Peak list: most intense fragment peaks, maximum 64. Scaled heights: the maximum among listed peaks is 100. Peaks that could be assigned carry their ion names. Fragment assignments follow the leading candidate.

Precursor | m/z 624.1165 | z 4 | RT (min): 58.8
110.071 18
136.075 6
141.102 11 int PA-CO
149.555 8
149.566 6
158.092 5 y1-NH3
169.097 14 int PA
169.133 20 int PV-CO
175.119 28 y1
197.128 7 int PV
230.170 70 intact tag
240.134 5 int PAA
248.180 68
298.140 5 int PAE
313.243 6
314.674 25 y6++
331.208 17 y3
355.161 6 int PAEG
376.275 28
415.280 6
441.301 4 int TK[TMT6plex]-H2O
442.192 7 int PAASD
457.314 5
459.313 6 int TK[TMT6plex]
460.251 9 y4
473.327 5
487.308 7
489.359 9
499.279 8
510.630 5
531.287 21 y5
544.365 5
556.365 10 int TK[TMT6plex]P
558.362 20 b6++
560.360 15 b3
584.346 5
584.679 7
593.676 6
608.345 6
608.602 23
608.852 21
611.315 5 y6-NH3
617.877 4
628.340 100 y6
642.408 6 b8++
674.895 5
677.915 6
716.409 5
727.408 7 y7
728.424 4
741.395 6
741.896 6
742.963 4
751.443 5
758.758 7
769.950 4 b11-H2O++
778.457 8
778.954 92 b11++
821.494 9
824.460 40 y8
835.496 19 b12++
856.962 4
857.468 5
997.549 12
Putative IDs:
1. TTK[TMT6plex]PTK[TMT6plex]PAASDLPVPAEGVR [0.98]
Mods: a TMT 6/10/11-plex tag on K3 and a TMT 6/10/11-plex tag on K6
Formula: C105[13C]8H191N27[15N]2O33
Error: +0.0 ppm
Intensity explained: 62%
Cleavages seen: 11 of 19
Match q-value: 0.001
Observed mass: 2492.437 Da
Order taken from the database: T1-K3, P4-K6, P7-A8, A9-D11, G18-V19

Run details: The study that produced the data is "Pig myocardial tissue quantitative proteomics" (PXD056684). Organism of origin: Sus scrofa domesticus. Sample details: strain: Large White; material: myocardial tissue. Protease for the digest: trypsin. The instrument was Orbitrap Fusion, and the fragmentation method was HCD.